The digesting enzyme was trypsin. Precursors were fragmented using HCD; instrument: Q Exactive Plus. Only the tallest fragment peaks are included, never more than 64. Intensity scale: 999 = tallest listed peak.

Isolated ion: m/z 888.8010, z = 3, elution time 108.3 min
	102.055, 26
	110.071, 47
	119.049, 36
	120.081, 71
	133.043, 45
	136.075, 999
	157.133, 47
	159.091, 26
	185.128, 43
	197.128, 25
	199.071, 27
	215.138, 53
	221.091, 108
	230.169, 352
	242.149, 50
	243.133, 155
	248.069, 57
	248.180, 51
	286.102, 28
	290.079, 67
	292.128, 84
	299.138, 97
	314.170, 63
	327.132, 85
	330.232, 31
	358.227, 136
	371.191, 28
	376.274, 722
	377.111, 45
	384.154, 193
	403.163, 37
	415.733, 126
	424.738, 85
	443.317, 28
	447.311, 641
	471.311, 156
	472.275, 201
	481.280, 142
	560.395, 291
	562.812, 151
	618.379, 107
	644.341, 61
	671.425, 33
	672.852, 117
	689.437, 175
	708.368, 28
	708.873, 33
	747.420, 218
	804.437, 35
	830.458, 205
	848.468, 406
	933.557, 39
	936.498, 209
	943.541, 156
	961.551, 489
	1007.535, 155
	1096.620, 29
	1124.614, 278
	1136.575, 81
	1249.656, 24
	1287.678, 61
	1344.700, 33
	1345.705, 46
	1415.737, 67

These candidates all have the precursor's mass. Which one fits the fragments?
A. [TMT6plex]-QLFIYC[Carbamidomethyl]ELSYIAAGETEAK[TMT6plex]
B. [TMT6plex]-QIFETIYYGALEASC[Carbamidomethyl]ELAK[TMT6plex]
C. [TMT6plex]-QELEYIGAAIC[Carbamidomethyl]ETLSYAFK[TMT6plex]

Option: B; peptide: [TMT6plex]-QIFETIYYGALEASC[Carbamidomethyl]ELAK[TMT6plex]. b and y ions matched to peaks: 5 for A, 18 for B and 2 for C.

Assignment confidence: very high, 99%
Fragment ions:
imm. E: 102.055
imm. F: 120.081
imm. C(cam): 133.043
imm. Y: 136.075
internal AL-CO: 157.133
internal AL: 185.128
internal TI-H2O: 197.128
internal TI: 215.138
internal YG: 221.091
cleaved tag: 230.169
internal GAL: 242.149
internal LE: 243.133
internal SC[Carbamidomethyl]: 248.069
internal C[Carbamidomethyl]E: 290.079
internal YGA: 292.128
internal YY-CO: 299.138
internal ALE: 314.170
internal YY: 327.132
a1: 330.232
b1: 358.227
internal GALE: 371.191
y1: 376.274
internal SC[Carbamidomethyl]E: 377.111
internal YYG: 384.154
internal C[Carbamidomethyl]EL: 403.163
a2: 443.317
y2: 447.311
b2: 471.311
y3: 560.395
b3: 618.379
y4-H2O: 671.425
y4: 689.437
b4: 747.420
b5-H2O: 830.458
b5: 848.468
a6: 933.557
y6: 936.498
b6-H2O: 943.541
b6: 961.551
y7: 1007.535
a7: 1096.620
b7: 1124.614
y8: 1136.575
y9: 1249.656
b8: 1287.678
b9: 1344.700
b9 iso1: 1345.705
b10: 1415.737